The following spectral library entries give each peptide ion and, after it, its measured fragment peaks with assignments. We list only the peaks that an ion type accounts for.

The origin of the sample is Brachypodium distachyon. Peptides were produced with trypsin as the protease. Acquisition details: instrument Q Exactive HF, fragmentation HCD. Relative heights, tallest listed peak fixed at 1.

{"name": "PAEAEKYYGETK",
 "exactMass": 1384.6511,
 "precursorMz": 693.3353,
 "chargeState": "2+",
 "ions": [[129.10, 0.94, "y1-H2O"], [130.09, 0.24, "y1-NH3"], [136.08, 0.48, "imm Y"], [141.10, 0.81, "a2"], [147.11, 0.51, "y1"], [169.10, 0.99, "b2"], [173.09, 0.11, "int AE-CO"], [201.09, 0.21, "int AE"], [230.15, 0.23, "y2-H2O"], [248.16, 1.00, "y2"], [270.14, 0.09, "a3"], [272.12, 0.11, "int AEA"], [298.14, 0.67, "b3"], [369.18, 0.30, "b4"], [434.22, 0.28, "y4"], [498.22, 0.24, "b5"], [597.29, 0.34, "y5"], [600.28, 0.12, "y10-H2O²⁺"], [609.29, 0.17, "y10²⁺"], [644.81, 0.26, "y11²⁺"], [684.32, 0.17, "prec-H2O²⁺"], [760.35, 0.41, "y6"], [771.36, 0.10, "b7-H2O"], [888.45, 0.30, "y7"], [952.44, 0.10, "b8"], [1017.49, 0.26, "y8"], [1088.53, 0.39, "y9"], [1138.50, 0.21, "b10"], [1217.57, 0.31, "y10"], [1288.61, 0.22, "y11"]]}
Confidence: near certain, 99%